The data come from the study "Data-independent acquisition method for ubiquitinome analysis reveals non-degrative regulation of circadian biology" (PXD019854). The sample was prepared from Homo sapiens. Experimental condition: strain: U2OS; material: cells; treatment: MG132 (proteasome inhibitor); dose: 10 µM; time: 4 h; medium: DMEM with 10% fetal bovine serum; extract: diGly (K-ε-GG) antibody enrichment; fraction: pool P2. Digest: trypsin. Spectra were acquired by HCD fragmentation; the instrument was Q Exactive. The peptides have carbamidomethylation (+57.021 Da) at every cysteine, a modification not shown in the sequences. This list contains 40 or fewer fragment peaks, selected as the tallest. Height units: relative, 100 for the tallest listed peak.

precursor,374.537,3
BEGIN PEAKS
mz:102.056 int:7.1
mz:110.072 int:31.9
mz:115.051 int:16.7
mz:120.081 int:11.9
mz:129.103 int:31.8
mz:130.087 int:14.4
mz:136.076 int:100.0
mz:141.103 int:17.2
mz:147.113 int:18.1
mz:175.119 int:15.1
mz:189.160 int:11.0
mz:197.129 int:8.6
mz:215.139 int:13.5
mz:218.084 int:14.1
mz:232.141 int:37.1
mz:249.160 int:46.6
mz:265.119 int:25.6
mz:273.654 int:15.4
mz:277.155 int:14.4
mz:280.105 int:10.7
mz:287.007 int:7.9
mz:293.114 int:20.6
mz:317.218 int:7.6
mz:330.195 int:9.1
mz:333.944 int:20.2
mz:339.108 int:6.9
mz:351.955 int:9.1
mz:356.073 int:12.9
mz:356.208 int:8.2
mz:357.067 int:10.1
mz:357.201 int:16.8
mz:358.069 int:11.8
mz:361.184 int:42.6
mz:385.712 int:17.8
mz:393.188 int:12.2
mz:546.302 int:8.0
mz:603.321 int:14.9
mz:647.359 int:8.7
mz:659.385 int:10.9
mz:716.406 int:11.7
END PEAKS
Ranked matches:
#1 LYELK[GG]EGR: very strong, 99%
Mods: a diglycine remnant of ubiquitin on K5
Molecular formula: C49H80N14O16
Monoisotopic mass: 1120.5877 Da
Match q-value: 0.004
Order not fixed by the main ion series: L1-Y2
Peak identities: 175.119 is y1+; 232.141 is y2+; 361.184 is y3+; 603.321 is y4+; 716.406 is y5+; 277.155 is b2+; 249.160 is a2+; 102.056 is E immonium; 136.076 is Y immonium